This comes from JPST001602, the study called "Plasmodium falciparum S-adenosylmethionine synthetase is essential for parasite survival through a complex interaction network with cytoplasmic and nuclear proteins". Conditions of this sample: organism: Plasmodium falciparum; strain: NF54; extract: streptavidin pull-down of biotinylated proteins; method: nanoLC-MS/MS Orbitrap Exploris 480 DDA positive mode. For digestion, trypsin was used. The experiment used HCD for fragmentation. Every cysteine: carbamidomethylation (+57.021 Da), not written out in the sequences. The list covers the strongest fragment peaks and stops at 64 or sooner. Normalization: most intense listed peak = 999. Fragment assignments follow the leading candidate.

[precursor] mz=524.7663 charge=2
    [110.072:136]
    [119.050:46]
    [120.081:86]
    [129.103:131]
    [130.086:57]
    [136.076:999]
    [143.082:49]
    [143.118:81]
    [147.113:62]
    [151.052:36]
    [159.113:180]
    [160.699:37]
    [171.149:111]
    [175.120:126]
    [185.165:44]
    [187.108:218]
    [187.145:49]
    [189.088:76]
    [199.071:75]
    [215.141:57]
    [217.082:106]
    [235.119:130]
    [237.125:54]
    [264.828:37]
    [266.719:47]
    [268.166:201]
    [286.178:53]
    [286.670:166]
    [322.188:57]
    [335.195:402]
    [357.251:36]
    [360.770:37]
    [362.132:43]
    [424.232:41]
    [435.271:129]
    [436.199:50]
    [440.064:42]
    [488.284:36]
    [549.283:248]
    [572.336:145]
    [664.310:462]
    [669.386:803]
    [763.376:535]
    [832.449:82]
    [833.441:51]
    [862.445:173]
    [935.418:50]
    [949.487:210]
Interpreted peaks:
175.120 y1 +R
322.188 y2 +F
435.271 y3 +L
572.336 y4 +H
286.670 y4^2
669.386 y5 +P
335.195 y5^2
832.449 y6 +Y
217.082 b2 +DT
199.071 b2-H2O
362.132 b3-H2O
189.088 a2
235.119 internal PH
110.072 immonium H
120.081 immonium F
136.076 immonium Y
Likeliest peptide: DTYPHLFR
Probability: 99%
Modified residues: none | Molecular formula: C49H69N13O13 | Calculated mass: 1047.5138 Da | Error: +4.1 ppm | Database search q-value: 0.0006